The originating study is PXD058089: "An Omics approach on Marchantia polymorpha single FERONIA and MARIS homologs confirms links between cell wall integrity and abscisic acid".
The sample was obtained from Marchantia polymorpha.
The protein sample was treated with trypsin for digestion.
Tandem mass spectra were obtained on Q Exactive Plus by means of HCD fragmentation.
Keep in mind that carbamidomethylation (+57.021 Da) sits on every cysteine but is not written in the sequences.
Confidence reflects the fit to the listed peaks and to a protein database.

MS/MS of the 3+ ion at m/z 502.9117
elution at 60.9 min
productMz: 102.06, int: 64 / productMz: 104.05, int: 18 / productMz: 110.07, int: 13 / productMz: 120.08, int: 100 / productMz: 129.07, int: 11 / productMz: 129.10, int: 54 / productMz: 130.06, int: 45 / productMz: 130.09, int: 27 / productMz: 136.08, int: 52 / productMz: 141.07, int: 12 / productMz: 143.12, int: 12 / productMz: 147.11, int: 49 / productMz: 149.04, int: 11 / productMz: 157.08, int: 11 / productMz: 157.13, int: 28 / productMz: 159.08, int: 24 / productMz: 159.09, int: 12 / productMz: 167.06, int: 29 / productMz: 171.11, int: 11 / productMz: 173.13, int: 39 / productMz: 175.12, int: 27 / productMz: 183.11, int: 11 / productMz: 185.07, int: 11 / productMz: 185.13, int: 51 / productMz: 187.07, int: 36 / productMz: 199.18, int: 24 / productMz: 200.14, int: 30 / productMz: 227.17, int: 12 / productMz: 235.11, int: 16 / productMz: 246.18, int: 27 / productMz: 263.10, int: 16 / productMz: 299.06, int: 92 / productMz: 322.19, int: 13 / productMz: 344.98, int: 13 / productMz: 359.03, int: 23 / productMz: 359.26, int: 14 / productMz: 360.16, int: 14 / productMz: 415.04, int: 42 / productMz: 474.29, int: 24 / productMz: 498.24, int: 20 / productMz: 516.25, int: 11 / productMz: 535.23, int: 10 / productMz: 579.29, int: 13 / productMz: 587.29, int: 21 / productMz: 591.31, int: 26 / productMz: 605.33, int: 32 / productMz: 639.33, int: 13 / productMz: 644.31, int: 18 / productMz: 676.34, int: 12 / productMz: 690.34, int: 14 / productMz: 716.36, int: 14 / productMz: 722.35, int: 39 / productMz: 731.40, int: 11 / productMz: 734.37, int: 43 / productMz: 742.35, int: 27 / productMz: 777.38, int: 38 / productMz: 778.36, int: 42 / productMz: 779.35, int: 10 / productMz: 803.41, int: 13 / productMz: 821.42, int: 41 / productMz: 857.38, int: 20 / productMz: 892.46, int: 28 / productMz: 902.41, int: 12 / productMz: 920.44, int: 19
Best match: KNWSAGEEMDLVK
Match probability: 99%
Alternative assignments: none
Elemental formula: C65H103N17O22S | Error: -3.4 ppm | Intensity explained: 30% | Backbone bonds with an ion: 9 of 12 | Protein: Glabrous enhancer-binding protein-like DBD domain-containing protein (AXG93_203s1220, A0A176VIK9) | Position in protein: 176-188 | Taxon: Marchantia polymorpha | Order not fixed by the main ion series: K1-S4
Marked peaks:
productMz: 102.06, int: 64, annotation: imm(E) / productMz: 104.05, int: 18, annotation: imm(M) / productMz: 110.07, int: 13, annotation: unknown / productMz: 120.08, int: 100, annotation: unknown / productMz: 129.07, int: 11, annotation: unknown / productMz: 129.10, int: 54, annotation: y1-H2O / productMz: 130.06, int: 45, annotation: unknown / productMz: 130.09, int: 27, annotation: y1-NH3 / productMz: 136.08, int: 52, annotation: unknown / productMz: 141.07, int: 12, annotation: unknown / productMz: 143.12, int: 12, annotation: unknown / productMz: 147.11, int: 49, annotation: y1 / productMz: 149.04, int: 11, annotation: unknown / productMz: 157.08, int: 11, annotation: unknown / productMz: 157.13, int: 28, annotation: unknown / productMz: 159.08, int: 24, annotation: unknown / productMz: 159.09, int: 12, annotation: imm(W) / productMz: 167.06, int: 29, annotation: unknown / productMz: 171.11, int: 11, annotation: unknown / productMz: 173.13, int: 39, annotation: unknown / productMz: 175.12, int: 27, annotation: unknown / productMz: 183.11, int: 11, annotation: unknown / productMz: 185.07, int: 11, annotation: unknown / productMz: 185.13, int: 51, annotation: unknown / productMz: 187.07, int: 36, annotation: unknown / productMz: 199.18, int: 24, annotation: unknown / productMz: 200.14, int: 30, annotation: unknown / productMz: 227.17, int: 12, annotation: unknown / productMz: 235.11, int: 16, annotation: unknown / productMz: 246.18, int: 27, annotation: y2 / productMz: 263.10, int: 16, annotation: unknown / productMz: 299.06, int: 92, annotation: unknown / productMz: 322.19, int: 13, annotation: unknown / productMz: 344.98, int: 13, annotation: unknown / productMz: 359.03, int: 23, annotation: unknown / productMz: 359.26, int: 14, annotation: y3 / productMz: 360.16, int: 14, annotation: int. MDL / productMz: 415.04, int: 42, annotation: unknown / productMz: 474.29, int: 24, annotation: y4 / productMz: 498.24, int: 20, annotation: b4-H2O / productMz: 516.25, int: 11, annotation: b4 / productMz: 535.23, int: 10, annotation: unknown / productMz: 579.29, int: 13, annotation: unknown / productMz: 587.29, int: 21, annotation: b5 / productMz: 591.31, int: 26, annotation: unknown / productMz: 605.33, int: 32, annotation: y5 / productMz: 639.33, int: 13, annotation: unknown / productMz: 644.31, int: 18, annotation: b6 / productMz: 676.34, int: 12, annotation: unknown / productMz: 690.34, int: 14, annotation: unknown / productMz: 716.36, int: 14, annotation: y6-H2O / productMz: 722.35, int: 39, annotation: unknown / productMz: 731.40, int: 11, annotation: unknown / productMz: 734.37, int: 43, annotation: y6 / productMz: 742.35, int: 27, annotation: unknown / productMz: 777.38, int: 38, annotation: unknown / productMz: 778.36, int: 42, annotation: unknown / productMz: 779.35, int: 10, annotation: unknown / productMz: 803.41, int: 13, annotation: unknown / productMz: 821.42, int: 41, annotation: unknown / productMz: 857.38, int: 20, annotation: unknown / productMz: 892.46, int: 28, annotation: unknown / productMz: 902.41, int: 12, annotation: b8 / productMz: 920.44, int: 19, annotation: y8